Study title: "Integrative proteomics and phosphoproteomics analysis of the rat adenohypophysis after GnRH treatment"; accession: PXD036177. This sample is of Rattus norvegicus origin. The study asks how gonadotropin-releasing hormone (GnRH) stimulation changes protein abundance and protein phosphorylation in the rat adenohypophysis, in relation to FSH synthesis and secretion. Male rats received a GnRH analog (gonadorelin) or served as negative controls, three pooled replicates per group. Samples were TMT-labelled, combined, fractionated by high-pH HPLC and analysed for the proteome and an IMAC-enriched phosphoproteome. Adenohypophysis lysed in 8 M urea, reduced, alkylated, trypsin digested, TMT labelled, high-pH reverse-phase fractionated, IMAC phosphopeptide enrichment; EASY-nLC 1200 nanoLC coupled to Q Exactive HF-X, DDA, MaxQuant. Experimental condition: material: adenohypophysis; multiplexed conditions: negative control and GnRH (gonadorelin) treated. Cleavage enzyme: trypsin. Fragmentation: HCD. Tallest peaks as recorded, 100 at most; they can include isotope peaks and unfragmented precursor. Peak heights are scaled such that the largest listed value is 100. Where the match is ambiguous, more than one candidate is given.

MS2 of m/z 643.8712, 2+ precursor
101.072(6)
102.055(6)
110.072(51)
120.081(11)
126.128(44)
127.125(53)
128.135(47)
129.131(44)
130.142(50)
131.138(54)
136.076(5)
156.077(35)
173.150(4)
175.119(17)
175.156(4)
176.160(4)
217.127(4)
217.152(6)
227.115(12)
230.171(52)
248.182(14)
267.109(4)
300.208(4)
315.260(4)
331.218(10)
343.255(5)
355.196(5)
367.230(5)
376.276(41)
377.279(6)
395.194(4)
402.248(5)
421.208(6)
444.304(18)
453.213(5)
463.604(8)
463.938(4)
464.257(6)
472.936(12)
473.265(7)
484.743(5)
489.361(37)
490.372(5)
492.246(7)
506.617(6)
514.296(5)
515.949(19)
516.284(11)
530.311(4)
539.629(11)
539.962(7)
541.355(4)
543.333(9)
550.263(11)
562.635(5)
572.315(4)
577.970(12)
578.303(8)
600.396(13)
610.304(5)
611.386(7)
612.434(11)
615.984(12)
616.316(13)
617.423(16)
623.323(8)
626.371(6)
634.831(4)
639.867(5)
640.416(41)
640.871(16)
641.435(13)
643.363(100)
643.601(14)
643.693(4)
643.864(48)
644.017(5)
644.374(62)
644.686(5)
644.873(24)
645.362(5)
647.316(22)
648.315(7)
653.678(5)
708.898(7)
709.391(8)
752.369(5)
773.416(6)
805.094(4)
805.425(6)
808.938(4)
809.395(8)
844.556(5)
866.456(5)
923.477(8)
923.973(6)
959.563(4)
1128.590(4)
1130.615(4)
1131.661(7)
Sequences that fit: {"(+229.16)-TLPVPPPEAH": "99%"}
Precursor mass error: +3.5 ppm
Explained intensity: 42%
Protein: Glutathione S-transferase theta-2 (Gstt2, P30713)
Observed mass: 1285.728 Da
Residues whose order the peaks leave open: P7-E8
What each peak is: [(102.055, "immonium E"), (110.072, "immonium H"), (126.128, "reporter ion"), (127.125, "reporter ion"), (128.135, "reporter ion"), (129.131, "reporter ion"), (130.142, "reporter ion"), (131.138, "reporter ion"), (156.077, "y1"), (227.115, "y2"), (230.171, "intact tag"), (331.218, "b1"), (395.194, "internal PPEA"), (421.208, "internal PPPE"), (444.304, "b2"), (453.213, "y4"), (492.246, "internal PPPEA"), (541.355, "b3"), (550.263, "y5"), (640.416, "b4"), (647.316, "y6"), (648.315, "y6+i"), (1131.661, "b9")]